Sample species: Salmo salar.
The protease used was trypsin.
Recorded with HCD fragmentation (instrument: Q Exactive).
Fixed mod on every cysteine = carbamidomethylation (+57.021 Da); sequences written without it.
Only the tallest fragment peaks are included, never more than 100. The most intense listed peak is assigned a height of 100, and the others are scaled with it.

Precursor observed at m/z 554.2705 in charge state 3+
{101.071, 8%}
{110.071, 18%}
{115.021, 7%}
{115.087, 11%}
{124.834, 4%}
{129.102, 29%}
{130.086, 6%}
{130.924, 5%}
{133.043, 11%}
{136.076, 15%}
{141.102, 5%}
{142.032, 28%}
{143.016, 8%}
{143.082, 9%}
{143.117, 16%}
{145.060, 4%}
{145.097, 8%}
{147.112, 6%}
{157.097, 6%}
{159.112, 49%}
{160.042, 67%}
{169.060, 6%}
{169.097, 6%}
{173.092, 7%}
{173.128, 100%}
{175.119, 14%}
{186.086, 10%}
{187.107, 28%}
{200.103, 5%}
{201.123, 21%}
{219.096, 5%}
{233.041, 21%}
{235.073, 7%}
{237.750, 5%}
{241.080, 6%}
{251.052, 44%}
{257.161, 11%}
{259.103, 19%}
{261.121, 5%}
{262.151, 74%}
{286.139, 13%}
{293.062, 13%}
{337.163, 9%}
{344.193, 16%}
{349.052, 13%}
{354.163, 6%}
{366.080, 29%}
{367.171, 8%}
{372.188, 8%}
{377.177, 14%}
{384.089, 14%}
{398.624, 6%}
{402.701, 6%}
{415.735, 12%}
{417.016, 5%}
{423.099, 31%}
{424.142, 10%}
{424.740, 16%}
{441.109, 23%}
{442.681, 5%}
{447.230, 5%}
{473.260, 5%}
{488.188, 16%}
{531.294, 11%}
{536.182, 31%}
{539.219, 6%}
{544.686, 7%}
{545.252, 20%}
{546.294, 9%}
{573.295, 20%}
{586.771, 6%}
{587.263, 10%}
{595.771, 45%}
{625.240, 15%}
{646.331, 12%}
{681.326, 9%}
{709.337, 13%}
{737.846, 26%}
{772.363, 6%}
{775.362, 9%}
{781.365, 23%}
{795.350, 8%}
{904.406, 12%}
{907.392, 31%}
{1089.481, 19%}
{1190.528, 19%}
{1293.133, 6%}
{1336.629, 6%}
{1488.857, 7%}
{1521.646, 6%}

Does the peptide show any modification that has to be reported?
None to report.

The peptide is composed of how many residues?
It has 16 residues.

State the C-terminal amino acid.
R, arginine.

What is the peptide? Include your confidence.
  VSGGGITGQEEDKNNR, probability 90%

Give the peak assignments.
immonium Q at 101.071; a2 at 159.112; b2-H2O at 169.097; y1 at 175.119; b2 at 187.107; internal SGGG at 259.103; y4 at 531.294; y9++ at 545.252; y10-H2O++ at 586.771; y10-NH3++ at 587.263; y10++ at 595.771; y5 at 646.331; y13++ at 709.337; y14++ at 737.846; y15-H2O++ at 772.363; y6 at 775.362; y15++ at 781.365; y7 at 904.406; y9 at 1089.481; y10 at 1190.528

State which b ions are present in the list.
b2.

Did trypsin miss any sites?
Missed after K13; count 1.

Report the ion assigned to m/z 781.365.
m/z 781.365 is due to y15++, that is, the last 15 residues (SGGGITGQEEDKNNR), charge 2+.

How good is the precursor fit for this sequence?
By calculation the m/z is 554.2677, which means an error of +5.1 ppm.